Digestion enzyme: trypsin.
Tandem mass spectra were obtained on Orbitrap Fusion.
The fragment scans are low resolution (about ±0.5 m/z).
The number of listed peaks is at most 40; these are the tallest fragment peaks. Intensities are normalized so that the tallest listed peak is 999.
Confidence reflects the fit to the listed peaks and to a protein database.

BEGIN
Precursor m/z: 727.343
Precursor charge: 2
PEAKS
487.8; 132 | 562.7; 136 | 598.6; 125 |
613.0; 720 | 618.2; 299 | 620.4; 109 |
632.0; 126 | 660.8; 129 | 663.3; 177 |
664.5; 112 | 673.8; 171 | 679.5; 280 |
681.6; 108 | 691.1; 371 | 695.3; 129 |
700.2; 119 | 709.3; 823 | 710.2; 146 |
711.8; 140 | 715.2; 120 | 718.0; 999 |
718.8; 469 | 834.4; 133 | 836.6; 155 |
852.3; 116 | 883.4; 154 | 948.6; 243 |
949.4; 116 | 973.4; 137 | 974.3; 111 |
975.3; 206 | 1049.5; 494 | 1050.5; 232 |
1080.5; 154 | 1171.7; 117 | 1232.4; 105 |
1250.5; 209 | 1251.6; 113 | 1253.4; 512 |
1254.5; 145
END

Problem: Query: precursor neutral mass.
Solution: 1452.671 Da, found by subtracting 1.00728 from the m/z and multiplying the difference by 2.

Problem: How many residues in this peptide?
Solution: 14 residues in total.

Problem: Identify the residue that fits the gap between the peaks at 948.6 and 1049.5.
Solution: Gap 100.9: threonine (T), residue mass 101.0.

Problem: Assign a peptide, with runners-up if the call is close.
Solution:
#1 VTGFTNSEEDAVGK | 99%

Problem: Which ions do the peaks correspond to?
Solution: 718.0 prec-H2O 2+, 1253.4 y12, 1049.5 y10, 618.2 y6, 948.6 y9, 1050.5 y10 13C, 1250.5 b12, 1080.5 b10, 1254.5 y12 13C, 834.4 y8, 1251.6 b12 13C, 620.4 b6, 1232.4 b12-H2O

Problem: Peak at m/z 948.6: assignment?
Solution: The ion y9 gives the peak at m/z 948.6; it corresponds to the last 9 residues (NSEEDAVGK), charge 1+.

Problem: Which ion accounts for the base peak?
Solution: Assignment for m/z 718.0: prec-H2O 2+, i.e. the whole peptide after loss of water.

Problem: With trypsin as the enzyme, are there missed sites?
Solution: Zero.